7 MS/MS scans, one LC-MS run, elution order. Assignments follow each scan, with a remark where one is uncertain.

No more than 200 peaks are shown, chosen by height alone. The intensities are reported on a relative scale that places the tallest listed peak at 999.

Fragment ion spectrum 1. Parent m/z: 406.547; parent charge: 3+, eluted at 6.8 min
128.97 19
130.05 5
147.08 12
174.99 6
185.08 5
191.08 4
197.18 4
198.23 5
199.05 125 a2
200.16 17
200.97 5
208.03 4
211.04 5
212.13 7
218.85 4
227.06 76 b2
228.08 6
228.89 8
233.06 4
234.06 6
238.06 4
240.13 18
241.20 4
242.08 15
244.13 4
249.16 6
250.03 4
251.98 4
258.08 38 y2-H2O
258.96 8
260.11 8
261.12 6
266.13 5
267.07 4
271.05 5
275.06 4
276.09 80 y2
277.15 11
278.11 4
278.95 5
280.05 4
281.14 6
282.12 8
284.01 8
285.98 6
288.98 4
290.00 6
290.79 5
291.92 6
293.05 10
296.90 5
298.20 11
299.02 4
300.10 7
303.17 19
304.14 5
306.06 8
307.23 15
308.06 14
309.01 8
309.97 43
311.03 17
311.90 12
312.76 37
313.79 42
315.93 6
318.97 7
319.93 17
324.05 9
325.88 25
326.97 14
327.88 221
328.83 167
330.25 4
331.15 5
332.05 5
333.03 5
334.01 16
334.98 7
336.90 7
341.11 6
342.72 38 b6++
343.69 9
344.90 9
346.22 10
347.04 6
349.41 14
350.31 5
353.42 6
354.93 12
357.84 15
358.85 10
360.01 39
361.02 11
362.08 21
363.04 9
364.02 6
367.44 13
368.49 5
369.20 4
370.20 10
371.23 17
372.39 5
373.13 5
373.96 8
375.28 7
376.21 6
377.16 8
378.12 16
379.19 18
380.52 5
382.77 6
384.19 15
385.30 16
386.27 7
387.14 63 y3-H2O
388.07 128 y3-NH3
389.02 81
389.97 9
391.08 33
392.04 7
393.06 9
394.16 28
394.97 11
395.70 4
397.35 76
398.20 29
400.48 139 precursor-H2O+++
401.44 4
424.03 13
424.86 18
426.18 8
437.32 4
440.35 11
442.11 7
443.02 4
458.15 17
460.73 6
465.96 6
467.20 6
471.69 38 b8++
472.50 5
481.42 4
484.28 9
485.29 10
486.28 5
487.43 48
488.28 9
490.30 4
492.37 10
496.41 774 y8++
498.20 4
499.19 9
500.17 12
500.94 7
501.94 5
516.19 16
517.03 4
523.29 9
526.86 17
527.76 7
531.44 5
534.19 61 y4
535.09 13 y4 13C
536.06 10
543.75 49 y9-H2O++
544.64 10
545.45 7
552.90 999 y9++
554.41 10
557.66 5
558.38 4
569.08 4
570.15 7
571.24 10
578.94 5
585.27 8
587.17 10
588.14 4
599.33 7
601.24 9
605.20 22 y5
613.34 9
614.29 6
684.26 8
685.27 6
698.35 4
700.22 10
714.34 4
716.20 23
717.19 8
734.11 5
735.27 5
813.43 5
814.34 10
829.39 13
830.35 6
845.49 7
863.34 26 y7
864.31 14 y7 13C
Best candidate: ILKEEAEEEK
Certainty: 98%
Modifications: none
Formula: C52H88N12O21
Observed mass: 1216.619 Da
Residues the ladder does not order: E9-K10

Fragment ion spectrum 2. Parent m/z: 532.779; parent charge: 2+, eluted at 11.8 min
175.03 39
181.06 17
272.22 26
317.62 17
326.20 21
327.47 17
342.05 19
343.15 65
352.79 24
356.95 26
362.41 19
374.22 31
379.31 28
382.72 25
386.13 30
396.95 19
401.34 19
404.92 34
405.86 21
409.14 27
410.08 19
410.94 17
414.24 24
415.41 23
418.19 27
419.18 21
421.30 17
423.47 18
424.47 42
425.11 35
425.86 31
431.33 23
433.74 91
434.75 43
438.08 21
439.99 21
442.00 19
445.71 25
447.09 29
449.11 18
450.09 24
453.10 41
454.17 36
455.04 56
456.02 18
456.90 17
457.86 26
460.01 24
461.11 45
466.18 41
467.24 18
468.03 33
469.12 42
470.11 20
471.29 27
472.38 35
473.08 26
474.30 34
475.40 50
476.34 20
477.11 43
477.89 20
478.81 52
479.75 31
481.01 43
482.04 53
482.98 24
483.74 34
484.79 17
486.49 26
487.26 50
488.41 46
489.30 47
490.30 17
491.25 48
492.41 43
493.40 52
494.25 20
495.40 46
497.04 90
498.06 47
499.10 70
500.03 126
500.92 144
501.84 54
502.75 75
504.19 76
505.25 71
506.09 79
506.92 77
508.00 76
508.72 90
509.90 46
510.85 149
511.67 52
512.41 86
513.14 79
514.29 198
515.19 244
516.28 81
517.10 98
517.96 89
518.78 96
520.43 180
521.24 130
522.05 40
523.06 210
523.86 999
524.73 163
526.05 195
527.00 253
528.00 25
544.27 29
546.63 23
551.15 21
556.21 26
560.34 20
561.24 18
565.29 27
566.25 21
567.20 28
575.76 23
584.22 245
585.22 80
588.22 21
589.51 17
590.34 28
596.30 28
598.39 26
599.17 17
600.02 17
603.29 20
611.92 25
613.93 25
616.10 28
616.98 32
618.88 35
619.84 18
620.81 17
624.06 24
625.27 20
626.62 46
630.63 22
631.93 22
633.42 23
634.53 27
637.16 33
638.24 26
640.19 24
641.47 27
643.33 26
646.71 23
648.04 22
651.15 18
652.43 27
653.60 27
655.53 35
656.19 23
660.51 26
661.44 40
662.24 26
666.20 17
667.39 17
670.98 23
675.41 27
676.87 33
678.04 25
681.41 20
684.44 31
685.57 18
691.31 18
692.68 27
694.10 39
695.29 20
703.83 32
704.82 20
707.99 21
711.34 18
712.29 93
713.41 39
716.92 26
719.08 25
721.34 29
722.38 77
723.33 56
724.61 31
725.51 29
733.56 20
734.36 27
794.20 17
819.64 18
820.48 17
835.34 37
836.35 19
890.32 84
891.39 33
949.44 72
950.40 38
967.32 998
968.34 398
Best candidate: not identified
Observed mass: 1063.543 Da

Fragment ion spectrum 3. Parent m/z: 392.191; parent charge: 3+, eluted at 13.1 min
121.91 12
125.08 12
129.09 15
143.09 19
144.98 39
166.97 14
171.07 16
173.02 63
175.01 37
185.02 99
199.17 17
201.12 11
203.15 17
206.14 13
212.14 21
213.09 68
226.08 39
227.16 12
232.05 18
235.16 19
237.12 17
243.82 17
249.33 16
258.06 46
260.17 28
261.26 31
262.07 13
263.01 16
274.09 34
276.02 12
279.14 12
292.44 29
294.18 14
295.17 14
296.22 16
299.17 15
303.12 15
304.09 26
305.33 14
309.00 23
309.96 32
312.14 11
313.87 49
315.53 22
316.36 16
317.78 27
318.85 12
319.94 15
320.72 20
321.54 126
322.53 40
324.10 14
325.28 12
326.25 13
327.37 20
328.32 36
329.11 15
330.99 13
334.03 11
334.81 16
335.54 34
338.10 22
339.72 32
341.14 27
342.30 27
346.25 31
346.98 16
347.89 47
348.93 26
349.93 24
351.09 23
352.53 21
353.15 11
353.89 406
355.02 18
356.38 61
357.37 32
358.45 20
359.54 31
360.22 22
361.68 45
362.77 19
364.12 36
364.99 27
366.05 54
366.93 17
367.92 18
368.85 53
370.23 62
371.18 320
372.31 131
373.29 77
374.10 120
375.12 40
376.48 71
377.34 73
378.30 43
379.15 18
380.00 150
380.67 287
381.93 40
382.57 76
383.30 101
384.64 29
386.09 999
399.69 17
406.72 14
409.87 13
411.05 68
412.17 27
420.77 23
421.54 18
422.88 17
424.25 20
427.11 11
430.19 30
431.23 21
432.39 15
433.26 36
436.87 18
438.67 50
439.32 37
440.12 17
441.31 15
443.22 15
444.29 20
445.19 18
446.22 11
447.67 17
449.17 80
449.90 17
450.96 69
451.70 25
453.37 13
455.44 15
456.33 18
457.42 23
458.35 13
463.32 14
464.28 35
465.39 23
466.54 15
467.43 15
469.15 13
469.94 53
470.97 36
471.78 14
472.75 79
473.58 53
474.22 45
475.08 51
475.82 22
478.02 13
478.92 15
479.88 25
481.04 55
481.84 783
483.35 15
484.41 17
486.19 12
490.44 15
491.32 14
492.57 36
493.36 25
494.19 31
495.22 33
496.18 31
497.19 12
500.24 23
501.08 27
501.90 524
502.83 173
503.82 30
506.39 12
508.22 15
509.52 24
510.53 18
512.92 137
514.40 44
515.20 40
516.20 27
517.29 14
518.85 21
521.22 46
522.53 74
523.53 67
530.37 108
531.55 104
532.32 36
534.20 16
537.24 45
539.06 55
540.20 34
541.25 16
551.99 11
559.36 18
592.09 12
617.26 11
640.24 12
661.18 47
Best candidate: not identified
Observed mass: 1173.551 Da

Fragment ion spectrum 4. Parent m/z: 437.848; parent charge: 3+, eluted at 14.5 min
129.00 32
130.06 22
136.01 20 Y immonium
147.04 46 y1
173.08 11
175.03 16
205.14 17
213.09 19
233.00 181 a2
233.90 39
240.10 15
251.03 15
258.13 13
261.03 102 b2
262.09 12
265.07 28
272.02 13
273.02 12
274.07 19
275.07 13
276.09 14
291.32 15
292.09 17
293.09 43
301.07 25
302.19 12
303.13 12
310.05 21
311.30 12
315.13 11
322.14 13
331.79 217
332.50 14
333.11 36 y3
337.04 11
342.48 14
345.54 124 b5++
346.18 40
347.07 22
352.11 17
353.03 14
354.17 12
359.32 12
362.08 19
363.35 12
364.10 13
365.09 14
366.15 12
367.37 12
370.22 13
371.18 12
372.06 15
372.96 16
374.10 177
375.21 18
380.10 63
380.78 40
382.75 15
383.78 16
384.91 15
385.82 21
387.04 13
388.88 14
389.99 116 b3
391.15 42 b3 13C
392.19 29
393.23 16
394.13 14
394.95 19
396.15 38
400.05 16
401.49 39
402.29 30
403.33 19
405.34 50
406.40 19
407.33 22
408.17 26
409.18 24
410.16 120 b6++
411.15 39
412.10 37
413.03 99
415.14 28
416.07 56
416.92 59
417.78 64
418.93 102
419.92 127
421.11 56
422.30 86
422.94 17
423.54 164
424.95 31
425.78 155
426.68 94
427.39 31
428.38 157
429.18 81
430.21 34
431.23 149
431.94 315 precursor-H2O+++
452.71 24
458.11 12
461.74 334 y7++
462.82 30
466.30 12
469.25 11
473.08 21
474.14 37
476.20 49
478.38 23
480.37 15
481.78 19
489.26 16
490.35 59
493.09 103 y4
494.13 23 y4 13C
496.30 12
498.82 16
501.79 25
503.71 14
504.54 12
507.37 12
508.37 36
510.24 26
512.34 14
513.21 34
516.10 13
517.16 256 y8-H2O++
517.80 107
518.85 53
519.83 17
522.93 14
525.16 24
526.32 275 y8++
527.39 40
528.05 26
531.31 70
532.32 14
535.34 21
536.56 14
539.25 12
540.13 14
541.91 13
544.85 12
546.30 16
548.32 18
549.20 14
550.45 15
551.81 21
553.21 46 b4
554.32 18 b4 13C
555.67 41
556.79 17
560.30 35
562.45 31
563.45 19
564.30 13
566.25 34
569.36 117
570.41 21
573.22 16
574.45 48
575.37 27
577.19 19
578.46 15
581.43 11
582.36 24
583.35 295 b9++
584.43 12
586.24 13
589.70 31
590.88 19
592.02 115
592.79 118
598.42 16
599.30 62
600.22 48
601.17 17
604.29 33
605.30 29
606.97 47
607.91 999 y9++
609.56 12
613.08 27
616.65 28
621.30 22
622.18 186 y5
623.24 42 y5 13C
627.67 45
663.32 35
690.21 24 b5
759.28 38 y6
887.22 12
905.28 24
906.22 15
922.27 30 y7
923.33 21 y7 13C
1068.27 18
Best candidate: PYEYHEC[Carbamidomethyl]GEK
Certainty: 90%
Modifications: carbamidomethylation on C7
Formula: C57H78N14O20S
Observed mass: 1310.522 Da
Residues the ladder does not order: G8-E9

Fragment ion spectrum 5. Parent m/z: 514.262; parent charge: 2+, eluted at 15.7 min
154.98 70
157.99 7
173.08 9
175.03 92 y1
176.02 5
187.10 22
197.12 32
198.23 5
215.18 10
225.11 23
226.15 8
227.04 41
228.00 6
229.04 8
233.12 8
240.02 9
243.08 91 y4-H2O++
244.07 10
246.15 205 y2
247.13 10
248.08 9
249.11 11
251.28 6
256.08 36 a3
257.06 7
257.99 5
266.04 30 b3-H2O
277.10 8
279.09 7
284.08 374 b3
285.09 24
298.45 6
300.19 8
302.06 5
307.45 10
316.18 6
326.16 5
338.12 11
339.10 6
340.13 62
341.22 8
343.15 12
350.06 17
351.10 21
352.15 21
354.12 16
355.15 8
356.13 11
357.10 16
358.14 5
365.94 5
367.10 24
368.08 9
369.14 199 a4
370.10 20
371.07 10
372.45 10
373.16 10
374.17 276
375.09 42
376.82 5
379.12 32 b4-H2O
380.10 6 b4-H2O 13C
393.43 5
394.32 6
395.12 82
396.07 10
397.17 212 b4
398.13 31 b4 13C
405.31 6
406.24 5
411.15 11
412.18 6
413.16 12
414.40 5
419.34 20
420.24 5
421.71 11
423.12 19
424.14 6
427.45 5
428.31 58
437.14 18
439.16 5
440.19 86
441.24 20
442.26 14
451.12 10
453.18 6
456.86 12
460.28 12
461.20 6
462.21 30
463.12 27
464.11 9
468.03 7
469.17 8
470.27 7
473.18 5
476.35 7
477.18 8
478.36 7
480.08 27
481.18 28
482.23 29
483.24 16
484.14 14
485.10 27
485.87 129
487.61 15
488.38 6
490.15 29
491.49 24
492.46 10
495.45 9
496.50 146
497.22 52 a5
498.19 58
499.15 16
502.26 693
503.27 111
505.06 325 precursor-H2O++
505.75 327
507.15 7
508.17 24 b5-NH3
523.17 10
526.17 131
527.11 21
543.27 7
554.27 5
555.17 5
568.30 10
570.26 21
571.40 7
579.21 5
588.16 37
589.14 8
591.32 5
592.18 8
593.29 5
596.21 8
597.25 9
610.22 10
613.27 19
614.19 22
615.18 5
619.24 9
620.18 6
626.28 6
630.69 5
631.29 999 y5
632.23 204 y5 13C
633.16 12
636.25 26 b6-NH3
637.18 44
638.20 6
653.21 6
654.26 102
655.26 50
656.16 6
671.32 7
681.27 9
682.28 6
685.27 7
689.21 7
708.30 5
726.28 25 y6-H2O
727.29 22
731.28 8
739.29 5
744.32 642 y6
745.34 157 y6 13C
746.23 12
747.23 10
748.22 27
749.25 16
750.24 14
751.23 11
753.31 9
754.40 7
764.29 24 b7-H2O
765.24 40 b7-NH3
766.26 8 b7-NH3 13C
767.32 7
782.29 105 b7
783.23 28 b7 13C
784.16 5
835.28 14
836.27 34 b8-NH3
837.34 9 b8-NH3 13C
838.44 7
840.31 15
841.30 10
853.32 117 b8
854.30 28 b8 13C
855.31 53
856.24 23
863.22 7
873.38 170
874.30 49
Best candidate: [Gln->pyro-Glu]-QTALQQEAR
Certainty: 90%
Modifications: cyclisation to pyroglutamate on the N-terminus
Formula: C42H70N14O16
Observed mass: 1026.509 Da
Residues the ladder does not order: Q1-A3, Q5-E7

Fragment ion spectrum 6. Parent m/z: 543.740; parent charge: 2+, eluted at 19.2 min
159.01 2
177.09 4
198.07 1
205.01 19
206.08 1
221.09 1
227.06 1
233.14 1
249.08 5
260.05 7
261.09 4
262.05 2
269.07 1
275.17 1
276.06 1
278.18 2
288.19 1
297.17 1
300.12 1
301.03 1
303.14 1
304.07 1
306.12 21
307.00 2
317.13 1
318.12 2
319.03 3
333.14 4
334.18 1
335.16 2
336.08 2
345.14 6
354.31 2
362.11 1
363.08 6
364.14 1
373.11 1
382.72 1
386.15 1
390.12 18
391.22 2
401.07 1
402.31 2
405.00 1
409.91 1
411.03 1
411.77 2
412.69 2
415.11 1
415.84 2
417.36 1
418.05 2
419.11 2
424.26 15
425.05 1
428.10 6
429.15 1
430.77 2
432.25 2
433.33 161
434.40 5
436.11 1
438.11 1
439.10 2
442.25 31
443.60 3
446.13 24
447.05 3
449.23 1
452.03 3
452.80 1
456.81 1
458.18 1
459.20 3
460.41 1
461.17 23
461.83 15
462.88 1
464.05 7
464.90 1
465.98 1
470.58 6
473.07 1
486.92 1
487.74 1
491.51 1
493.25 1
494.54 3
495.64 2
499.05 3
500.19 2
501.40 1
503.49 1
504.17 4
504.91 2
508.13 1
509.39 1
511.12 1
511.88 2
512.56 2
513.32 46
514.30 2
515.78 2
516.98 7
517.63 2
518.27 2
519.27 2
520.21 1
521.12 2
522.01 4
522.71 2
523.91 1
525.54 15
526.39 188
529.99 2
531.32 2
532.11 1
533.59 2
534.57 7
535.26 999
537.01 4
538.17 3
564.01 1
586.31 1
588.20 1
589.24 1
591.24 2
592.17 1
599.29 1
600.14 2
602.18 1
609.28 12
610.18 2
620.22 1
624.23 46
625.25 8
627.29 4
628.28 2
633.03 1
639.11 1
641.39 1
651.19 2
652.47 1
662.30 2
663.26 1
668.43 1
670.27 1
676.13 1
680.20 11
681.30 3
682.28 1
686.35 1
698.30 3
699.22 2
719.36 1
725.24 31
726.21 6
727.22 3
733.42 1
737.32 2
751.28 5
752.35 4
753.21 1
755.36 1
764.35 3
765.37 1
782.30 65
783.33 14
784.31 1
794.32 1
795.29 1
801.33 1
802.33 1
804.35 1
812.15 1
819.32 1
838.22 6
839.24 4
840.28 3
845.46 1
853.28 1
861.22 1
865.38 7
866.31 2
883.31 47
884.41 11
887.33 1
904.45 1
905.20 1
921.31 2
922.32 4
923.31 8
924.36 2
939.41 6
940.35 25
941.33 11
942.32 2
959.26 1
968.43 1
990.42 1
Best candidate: none found
Observed mass: 1085.465 Da

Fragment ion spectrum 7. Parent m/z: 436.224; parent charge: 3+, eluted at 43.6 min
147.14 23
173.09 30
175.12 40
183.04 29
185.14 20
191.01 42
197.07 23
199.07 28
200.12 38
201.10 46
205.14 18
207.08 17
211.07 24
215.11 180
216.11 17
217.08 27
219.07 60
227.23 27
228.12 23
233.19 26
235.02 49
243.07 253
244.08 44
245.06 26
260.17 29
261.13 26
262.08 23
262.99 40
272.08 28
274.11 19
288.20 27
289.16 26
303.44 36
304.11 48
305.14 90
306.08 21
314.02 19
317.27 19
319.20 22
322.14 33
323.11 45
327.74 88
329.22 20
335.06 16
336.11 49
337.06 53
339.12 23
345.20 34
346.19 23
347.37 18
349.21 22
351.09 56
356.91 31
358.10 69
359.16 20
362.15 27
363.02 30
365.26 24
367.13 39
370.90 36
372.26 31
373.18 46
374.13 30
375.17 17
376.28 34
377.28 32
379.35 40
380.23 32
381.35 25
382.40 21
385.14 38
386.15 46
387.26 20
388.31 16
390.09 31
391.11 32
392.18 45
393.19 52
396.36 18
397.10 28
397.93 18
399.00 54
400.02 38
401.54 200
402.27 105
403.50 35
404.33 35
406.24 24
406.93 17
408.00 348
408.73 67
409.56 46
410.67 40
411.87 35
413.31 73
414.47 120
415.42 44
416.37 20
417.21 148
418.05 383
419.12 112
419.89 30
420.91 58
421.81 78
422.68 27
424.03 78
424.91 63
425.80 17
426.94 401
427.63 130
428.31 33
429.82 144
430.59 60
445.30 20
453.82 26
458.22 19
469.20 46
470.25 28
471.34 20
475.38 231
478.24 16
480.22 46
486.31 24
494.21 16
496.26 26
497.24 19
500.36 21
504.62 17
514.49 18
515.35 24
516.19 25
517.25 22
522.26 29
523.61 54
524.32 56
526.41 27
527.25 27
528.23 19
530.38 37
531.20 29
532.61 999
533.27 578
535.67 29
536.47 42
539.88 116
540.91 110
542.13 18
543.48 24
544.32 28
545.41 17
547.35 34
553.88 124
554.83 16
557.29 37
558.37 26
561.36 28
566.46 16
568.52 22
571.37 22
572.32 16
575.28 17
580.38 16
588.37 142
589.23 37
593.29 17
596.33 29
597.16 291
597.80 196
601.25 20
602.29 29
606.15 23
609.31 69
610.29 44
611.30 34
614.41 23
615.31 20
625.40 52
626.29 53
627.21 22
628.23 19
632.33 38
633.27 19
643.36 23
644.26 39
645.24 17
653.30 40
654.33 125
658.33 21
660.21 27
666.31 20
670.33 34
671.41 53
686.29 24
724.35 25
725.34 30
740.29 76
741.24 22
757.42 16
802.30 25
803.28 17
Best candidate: no confident match
Observed mass: 1305.650 Da

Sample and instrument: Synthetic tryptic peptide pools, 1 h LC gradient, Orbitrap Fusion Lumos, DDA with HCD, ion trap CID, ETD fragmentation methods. Conditions of this sample: run type: standard; material: synthetic tryptic peptide pool. The method of fragmentation was CID. Low-resolution MS/MS; allow 0.5 m/z on fragment masses. Source: synthetic peptides.